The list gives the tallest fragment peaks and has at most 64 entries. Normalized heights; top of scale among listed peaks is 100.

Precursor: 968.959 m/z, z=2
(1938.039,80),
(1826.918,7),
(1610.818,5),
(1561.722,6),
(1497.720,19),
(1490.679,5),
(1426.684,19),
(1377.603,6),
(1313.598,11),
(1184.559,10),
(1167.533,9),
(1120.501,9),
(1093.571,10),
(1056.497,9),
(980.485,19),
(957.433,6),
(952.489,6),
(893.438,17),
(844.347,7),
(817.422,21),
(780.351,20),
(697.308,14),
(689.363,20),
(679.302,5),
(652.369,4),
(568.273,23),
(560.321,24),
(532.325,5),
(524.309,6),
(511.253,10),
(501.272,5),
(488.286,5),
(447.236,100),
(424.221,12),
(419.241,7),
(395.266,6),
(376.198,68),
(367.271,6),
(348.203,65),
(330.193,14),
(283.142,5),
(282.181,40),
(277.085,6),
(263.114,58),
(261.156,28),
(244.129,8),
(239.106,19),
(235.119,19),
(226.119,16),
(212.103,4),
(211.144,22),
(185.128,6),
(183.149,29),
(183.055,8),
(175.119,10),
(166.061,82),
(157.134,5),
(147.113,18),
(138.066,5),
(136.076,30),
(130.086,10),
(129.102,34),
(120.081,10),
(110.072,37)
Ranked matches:
1. [Formyl]-HPLALEQYLM[Oxidation]EGSYNK (80%)
Observed mass: 1935.903 Da
Explained peaks:
- immonium H, 110.072
- y(1)-H2O, 129.102
- y(1)-NH3, 130.086
- immonium Y, 136.076
- a(1), 138.066
- y(1), 147.113
- int LA-CO, 157.134
- b(1), 166.061
- int PL-CO, 183.149
- int LA, 185.128
- int PL, 211.144
- a(2), 235.119
- y(2)-NH3, 244.129
- y(2), 261.156
- b(2), 263.114
- int M[Oxidation]E, 277.085
- int PLA, 282.181
- a(3), 348.203
- b(3), 376.198
- int PLAL, 395.266
- a(4), 419.241
- y(3), 424.221
- b(4), 447.236
- y(4), 511.253
- int PLALE, 524.309
- a(5), 532.325
- b(5), 560.321
- y(5), 568.273
- int PLALEQ, 652.369
- y(6)-H2O, 679.302
- b(6), 689.363
- y(6), 697.308
- y(7)-CH4SO, 780.351
- b(7), 817.422
- y(7), 844.347
- y(8)-CH4SO, 893.438
- a(8), 952.489
- y(8), 957.433
- b(8), 980.485
- y(9)-CH4SO, 1056.497
- b(9), 1093.571
- y(9), 1120.501
- y(10)-CH4SO, 1184.559
- y(11)-CH4SO, 1313.598
- y(11), 1377.603
- b(12), 1426.684
- y(12), 1490.679
- y(13)-CH4SO, 1497.720
- y(13), 1561.722
- y(14)-CH4SO, 1610.818

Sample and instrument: Organisms in this study: Spodoptera frugiperda and Trichoplusia ni. Proteins were subjected to digestion with trypsin. Note that fragments of known charge are reported as if singly charged.